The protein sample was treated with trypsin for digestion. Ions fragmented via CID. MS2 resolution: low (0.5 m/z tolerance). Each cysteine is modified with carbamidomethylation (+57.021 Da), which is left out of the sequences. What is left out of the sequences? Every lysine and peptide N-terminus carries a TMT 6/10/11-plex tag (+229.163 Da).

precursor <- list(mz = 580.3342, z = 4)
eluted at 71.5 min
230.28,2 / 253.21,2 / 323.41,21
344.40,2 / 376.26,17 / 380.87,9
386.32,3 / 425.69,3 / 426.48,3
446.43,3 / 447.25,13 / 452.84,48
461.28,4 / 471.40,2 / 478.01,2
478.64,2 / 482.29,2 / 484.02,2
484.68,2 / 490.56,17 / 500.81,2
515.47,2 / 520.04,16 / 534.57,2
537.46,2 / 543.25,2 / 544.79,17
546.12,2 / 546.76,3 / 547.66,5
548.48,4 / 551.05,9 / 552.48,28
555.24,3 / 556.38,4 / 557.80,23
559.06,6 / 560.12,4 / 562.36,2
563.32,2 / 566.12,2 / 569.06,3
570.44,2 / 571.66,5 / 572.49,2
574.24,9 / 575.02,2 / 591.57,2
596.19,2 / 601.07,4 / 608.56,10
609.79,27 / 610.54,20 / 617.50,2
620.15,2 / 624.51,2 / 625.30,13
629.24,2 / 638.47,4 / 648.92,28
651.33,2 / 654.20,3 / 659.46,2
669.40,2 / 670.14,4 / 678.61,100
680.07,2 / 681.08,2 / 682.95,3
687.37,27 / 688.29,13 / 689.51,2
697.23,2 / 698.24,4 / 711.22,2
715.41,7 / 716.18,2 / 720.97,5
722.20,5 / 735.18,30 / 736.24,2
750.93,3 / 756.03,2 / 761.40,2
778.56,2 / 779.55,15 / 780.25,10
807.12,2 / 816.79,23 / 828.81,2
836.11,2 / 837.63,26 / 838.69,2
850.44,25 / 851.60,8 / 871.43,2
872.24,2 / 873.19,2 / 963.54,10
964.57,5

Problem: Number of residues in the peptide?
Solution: 16 residues.

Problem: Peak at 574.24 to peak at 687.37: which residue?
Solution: The gap equals 113.13 and corresponds to leucine or isoleucine (L/I), which has a residue mass of 113.08.

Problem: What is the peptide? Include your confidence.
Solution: SGSLLYLHDTLEDIKR, 99%

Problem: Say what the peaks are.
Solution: 323.41 y3²⁺ +IKR, 380.87 y4²⁺ +D, 552.48 y7²⁺ +TLE, 609.79 y8²⁺ +D, 678.61 y9²⁺ +H, 452.84 y9³⁺, 735.18 y10²⁺ +L, 490.56 y10³⁺, 816.79 y11²⁺ +Y, 544.79 y11³⁺, 873.19 y12²⁺ +L, 461.28 b3 +SGS, 574.24 b4 +L, 687.37 b5 +L, 850.44 b6 +Y, 963.54 b7 +L, 551.05 b8²⁺ +H, 608.56 b9²⁺ +D, 780.25 b12²⁺ +TLE, 837.63 b13²⁺ +D, 688.29 b5+i, 851.60 b6+i, 964.57 b7+i

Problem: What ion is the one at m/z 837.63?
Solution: At m/z 837.63 the ion is b13²⁺, which denotes the first 13 residues (SGSLLYLHDTLED), charge 2+.